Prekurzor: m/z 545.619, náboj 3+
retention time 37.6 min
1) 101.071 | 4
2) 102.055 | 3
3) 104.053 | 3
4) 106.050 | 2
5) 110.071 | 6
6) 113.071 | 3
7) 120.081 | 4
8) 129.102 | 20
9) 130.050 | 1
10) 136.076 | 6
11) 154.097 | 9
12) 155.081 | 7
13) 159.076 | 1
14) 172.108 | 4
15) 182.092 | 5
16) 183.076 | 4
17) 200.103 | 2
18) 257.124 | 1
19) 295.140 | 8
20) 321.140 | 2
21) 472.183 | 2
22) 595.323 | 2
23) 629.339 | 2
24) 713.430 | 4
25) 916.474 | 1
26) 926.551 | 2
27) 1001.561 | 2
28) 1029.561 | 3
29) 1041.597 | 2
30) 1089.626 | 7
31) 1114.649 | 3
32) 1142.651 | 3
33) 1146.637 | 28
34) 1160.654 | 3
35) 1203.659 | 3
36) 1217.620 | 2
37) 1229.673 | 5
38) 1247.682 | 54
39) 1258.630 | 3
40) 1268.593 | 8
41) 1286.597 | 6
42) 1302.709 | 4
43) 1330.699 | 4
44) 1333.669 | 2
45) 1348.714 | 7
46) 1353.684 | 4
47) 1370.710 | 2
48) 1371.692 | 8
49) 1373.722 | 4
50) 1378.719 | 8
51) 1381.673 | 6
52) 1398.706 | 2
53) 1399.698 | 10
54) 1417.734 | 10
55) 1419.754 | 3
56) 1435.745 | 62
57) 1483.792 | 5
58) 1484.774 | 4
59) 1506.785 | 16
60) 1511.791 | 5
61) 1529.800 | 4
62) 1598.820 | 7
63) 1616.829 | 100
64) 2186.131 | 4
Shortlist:
1. QAGMTGYGRPRQIIS | almost certain
PTMs: none
Formula: C69H115N23O21S
Explained intensity: 48%
Cleavages seen: 8 of 14
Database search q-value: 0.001
Organism: Mus musculus
Observed mass: 1633.835 Da
Order taken from the database: G6-Y7, G8-R9, P10-I14
Fragment ions: 1435.745 y13 | 1247.682 y11 | 1146.637 y10 | 1506.785 y14 | 1417.734 y13-H2O | 1399.698 b13-NH3 | 1378.719 y12 | 1286.597 b12-NH3 | 136.076 Y immonium | 1229.673 y11-H2O | 182.092 b2-H2O | 1511.791 b14-H2O | 1529.800 b14 | 172.108 a2 | 713.430 y6 | 183.076 b2-NH3 | 101.071 a1 | 104.053 M immonium | 200.103 b2 | 106.050 y1 | 926.551 y8 | 1398.706 b13-H2O | 472.183 b5-NH3 | 159.076 int TG | 257.124 b3

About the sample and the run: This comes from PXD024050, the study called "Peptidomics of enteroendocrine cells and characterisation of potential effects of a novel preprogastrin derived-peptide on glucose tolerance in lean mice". The sample was prepared from Mus musculus. The peptides were not produced by a protease digestion step. Data were collected on Q Exactive.